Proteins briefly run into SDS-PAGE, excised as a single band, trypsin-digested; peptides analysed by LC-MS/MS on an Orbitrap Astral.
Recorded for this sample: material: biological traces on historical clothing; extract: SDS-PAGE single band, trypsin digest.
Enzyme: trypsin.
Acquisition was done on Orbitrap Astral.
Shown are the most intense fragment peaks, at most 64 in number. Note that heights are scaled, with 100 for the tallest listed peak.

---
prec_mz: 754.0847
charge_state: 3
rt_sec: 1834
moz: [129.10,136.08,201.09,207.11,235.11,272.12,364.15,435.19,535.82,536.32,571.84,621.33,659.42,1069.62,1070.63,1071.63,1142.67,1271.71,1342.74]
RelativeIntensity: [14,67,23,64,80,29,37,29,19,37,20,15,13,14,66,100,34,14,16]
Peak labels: 1071.63: b(10); 536.32: b(10)++; 1142.67: b(11); 571.84: b(11)++
Likeliest peptide: KLLSATSKLEATLTEEEQLR
Confidence: toss-up
Observed mass: 2259.232 Da